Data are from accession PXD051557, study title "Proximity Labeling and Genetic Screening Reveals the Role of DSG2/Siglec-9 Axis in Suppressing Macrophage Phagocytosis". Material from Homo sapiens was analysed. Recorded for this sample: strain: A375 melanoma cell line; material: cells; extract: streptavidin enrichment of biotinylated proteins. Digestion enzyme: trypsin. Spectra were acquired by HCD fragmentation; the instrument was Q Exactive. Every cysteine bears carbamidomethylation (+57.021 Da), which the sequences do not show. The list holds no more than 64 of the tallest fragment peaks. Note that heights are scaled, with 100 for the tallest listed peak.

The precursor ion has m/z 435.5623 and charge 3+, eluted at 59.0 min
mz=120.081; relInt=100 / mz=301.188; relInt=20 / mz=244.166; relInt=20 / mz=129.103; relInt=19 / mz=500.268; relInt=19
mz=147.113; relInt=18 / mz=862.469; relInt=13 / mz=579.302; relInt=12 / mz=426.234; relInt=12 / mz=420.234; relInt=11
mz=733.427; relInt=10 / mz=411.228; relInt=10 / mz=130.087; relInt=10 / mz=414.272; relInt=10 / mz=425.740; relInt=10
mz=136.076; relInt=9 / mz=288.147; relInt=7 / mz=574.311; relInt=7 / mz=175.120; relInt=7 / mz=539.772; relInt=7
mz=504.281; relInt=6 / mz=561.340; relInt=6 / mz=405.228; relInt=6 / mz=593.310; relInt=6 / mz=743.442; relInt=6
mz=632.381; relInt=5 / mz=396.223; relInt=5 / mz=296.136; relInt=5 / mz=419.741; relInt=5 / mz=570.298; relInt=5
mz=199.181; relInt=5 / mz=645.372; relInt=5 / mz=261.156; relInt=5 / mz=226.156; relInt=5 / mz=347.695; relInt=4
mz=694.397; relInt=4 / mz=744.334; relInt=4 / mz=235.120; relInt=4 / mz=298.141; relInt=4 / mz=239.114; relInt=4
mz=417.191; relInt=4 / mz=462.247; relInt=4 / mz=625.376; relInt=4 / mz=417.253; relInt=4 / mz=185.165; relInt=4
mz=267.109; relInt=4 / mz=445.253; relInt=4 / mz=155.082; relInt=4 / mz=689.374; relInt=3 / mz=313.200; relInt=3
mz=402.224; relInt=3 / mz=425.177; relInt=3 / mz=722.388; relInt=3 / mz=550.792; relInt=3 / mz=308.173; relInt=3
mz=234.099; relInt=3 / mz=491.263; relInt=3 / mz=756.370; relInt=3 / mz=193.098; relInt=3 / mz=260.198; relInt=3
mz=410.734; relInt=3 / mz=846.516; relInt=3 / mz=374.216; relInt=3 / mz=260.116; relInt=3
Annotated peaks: 147.113 is y1+ +K, 244.166 is y2+ +P, 301.188 is y3+ +G, 414.272 is y4+ +L, 561.340 is y5+ +F, 632.381 is y6+ +A, 733.427 is y7+ +T, 862.469 is y8+ +E, 500.268 is y9++ +H, 550.792 is y10++ +T, 579.302 is y11++ +G, 744.334 is b7+, 129.103 is y1-H2O+, 130.087 is y1-NH3+, 226.156 is y2-H2O+, 491.263 is y9-H2O++, 570.298 is y11-H2O++, 155.082 is internal-GP, 239.114 is internal-TH, 267.109 is internal-HE, 296.136 is internal-GTH, 425.177 is internal-GTHE, 120.081 is F immonium
Putative IDs:
* FGTHETAFLGPK [0.99]
Precursor error: +6.9 ppm | Intensity explained: 59% | Observed mass: 1303.665 Da | Specificity: one end was not made by the enzyme | Order not shown by the fragments: none